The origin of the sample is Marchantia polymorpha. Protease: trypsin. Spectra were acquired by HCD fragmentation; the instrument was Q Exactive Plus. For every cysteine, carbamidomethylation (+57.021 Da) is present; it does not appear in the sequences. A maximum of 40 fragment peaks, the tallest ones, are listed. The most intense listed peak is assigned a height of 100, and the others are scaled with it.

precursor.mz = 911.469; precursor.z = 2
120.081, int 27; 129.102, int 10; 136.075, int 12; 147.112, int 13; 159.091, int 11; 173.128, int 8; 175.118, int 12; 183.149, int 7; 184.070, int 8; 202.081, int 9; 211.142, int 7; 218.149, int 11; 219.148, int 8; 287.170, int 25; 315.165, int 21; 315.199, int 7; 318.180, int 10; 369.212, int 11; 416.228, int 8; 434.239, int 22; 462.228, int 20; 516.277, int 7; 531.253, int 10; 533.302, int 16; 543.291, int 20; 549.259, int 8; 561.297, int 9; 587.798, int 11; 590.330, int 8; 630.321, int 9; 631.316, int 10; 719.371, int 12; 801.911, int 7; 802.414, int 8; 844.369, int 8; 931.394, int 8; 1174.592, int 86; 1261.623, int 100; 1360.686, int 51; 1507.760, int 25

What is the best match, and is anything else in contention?
  GSGLFVSPMNLEQMIAK (prob. 99%)

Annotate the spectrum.
- 147.112: y1
- 218.149: y2
- 590.330: y5
- 719.371: y6
- 1174.592: y10
- 587.798: y10^2
- 1261.623: y11
- 631.316: y11^2
- 1360.686: y12
- 1507.760: y13
- 202.081: b3
- 315.165: b4
- 462.228: b5
- 561.297: b6
- 129.102: y1-18
- 801.911: y14-18^2
- 802.414: y14-17^2
- 184.070: b3-18
- 543.291: b6-18
- 630.321: b7-18
- 287.170: a4
- 434.239: a5
- 533.302: a6
- 318.180: int. GLF
- 120.081: imm F

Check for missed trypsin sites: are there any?
No missed sites.

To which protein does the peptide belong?
GDSL esterase/lipase (AXG93_1154s1020, A0A176WR89), residues 347 to 363.